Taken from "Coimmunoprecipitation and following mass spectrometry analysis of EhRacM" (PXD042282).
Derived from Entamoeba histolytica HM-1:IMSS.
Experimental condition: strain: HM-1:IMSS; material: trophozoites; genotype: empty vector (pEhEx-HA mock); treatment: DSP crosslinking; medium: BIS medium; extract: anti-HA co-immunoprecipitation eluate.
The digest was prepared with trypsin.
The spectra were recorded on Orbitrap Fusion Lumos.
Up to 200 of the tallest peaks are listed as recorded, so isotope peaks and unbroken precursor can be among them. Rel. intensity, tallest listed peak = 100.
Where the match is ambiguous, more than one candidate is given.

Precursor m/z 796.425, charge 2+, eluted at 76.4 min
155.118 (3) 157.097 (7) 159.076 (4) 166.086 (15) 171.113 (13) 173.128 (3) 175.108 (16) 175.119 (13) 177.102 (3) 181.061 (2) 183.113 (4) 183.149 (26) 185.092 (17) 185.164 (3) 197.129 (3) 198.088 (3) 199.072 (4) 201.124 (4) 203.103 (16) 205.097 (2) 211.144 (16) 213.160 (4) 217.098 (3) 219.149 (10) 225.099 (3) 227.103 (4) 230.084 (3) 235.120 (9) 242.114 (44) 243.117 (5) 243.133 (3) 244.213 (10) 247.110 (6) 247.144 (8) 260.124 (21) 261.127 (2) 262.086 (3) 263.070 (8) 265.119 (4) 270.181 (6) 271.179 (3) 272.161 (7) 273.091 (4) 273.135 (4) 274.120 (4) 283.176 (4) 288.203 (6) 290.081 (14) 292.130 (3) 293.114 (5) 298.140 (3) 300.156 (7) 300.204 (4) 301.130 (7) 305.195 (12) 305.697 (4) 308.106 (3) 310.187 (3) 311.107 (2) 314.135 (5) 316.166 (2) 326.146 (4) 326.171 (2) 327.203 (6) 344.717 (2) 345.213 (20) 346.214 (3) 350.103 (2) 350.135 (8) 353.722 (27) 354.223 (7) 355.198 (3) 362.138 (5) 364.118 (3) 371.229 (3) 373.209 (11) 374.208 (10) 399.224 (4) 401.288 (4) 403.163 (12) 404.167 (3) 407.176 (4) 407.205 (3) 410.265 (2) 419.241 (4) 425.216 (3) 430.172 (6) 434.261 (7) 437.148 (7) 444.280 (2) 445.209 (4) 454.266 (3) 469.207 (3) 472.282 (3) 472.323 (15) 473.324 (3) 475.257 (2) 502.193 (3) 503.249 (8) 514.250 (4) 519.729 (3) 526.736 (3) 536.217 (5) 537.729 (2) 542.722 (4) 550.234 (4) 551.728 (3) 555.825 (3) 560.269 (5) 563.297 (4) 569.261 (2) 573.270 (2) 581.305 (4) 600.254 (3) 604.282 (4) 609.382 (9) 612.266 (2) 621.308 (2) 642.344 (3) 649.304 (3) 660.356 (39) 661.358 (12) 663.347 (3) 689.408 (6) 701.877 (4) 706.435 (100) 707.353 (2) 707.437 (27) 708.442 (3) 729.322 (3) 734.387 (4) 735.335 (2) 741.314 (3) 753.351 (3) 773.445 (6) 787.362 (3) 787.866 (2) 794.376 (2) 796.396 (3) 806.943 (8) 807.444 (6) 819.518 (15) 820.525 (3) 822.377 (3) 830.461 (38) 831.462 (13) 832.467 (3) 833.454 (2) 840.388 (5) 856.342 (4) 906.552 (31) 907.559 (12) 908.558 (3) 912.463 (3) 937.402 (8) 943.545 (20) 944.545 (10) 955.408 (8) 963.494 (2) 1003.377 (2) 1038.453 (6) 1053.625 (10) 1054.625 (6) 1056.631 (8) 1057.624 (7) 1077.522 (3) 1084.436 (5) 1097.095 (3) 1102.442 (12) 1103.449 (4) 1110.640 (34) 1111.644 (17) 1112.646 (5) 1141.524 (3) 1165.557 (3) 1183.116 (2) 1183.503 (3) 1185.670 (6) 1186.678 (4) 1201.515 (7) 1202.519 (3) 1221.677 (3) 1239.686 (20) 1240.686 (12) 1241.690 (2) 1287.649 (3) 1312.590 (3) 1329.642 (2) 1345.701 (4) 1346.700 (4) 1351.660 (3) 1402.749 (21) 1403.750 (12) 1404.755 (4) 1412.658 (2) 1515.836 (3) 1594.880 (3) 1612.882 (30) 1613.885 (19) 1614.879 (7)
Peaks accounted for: 434.261: y4; 660.356: y6; 773.445: y7; 830.461: y8; 943.545: y9; 1056.631: y10; 1185.670: y11; 1345.701: y12; 247.144: b2; 407.176: b3; 536.217: b4; 649.304: b5; 642.344: y6-H2O; 219.149: a2; 621.308: a5; 661.358: y6 isotope; 831.462: y8 isotope; 832.467: y8 2nd isotope; 944.545: y9 isotope; 1186.678: y11 isotope; 1346.700: y12 isotope
ID: VFC[+57.0215]ELLGLPESSLK (99%)
Chemical formula: C72H118N16O22S | Theoretical neutral mass: 1590.8327 Da | Protein match: Phosphoglucomutase (PGM, O15820) | Location: 235-248 | Precursor neutral mass: 1590.835 Da | Residues the ladder does not order: V1-F2, P9-E10, S11-K14
Likely co-fragmented peptide: TTGIVM[+15.9949]DSGDGVSHTVPIYEGFSLPHAILR, charge 4, m/z 797.15; its peaks: 175.119: y1; 203.103: b2; 260.124: b3; 288.203: y2; 373.209: b4; 401.288: y3; 472.323: y4; 609.382: y5; 706.435: y6; 819.518: y7; 906.552: y8; 1053.625: y9; 1110.640: y10; 1239.686: y11; 1402.749: y12; 1515.836: y13; 1612.882: y14